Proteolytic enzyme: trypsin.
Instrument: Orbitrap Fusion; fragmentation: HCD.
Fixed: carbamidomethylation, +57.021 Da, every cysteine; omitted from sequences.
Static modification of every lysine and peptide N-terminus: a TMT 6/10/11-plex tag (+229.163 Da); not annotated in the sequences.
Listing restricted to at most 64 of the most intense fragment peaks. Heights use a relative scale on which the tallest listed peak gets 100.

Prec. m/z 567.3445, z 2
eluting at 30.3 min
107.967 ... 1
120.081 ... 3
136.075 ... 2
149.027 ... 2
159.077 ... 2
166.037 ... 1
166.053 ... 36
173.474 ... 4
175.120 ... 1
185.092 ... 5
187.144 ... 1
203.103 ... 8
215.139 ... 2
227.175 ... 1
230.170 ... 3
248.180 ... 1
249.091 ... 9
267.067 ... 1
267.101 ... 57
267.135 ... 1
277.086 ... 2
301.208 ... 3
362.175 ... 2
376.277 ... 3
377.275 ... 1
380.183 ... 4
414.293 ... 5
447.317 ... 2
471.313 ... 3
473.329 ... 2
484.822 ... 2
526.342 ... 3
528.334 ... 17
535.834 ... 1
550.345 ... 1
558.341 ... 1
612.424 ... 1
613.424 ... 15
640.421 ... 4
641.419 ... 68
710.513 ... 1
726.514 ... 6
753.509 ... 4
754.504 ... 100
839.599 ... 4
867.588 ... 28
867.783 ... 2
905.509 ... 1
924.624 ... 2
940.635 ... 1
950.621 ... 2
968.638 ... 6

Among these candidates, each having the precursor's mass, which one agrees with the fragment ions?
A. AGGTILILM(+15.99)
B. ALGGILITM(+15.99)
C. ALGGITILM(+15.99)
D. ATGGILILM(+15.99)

Select B (ALGGILITM(+15.99)). Matched b and y ions: 3 for A, 11 for B, 7 for C and 3 for D.

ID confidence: 0.99
Fragment assignments: 166.053 -> y1; 187.144 -> int IT-CO; 203.103 -> y2-CH4SO; 215.139 -> int IT; 227.175 -> int IL; 230.170 -> intact tag; 249.091 -> y2-H2O; 267.101 -> y2; 301.208 -> b1; 362.175 -> y3-H2O; 380.183 -> y3; 414.293 -> b2; 471.313 -> b3; 528.334 -> b4; 558.341 -> precursor-H2O++; 613.424 -> a5; 641.419 -> b5; 754.504 -> b6; 867.588 -> b7; 940.635 -> a8; 950.621 -> b8-H2O; 968.638 -> b8